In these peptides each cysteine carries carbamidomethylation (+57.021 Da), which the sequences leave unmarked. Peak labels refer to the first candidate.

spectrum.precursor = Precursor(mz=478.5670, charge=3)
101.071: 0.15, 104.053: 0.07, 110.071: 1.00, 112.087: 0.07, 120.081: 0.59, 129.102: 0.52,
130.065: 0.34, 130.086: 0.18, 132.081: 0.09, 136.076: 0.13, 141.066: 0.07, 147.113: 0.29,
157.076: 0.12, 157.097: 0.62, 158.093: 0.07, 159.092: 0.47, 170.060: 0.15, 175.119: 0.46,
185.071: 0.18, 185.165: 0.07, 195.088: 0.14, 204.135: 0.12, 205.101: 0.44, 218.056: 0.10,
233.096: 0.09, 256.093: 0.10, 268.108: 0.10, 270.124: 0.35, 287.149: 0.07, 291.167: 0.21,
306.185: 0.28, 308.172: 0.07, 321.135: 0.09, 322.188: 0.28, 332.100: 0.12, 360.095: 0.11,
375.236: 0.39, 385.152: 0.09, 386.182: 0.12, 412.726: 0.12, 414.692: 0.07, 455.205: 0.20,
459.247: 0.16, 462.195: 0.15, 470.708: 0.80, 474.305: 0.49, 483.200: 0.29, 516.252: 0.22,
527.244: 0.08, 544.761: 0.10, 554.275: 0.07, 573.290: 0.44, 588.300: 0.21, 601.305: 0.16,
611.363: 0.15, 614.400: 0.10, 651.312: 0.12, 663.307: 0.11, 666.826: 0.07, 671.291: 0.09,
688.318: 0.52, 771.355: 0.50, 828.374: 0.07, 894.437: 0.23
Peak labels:
m/z 104.053: imm M
m/z 110.071: imm H
m/z 129.102: y1-H2O
m/z 130.086: y1-NH3
m/z 147.113: y1
m/z 204.135: y2
m/z 205.101: a2
m/z 233.096: b2
m/z 291.167: y3
m/z 308.172: internal IGH
m/z 516.252: y10++
m/z 544.761: y11++
m/z 601.305: y12++
m/z 651.312: y6
m/z 666.826: y13++
m/z 894.437: y9
Proposed sequence: TMIGHGSVSCISGK
Confidence: 0.99
Mods: only the fixed ones
Molecular formula: C58H100N18O20S2
Monoisotopic mass: 1432.6803 Da
Mass error: -0.8 ppm
Explained intensity: 27%
Bond coverage: 9 of 13
Protein match: Complement factor H (Cfh, P06909)
Residues: 723-736
Organism: Mus musculus
Termini: one end was not made by the enzyme

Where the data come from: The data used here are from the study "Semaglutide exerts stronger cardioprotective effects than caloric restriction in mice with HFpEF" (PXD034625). This sample is of Mus musculus origin. Conditions of this sample: material: blood plasma. For digestion, trypsin was used. Fragmentation | HCD.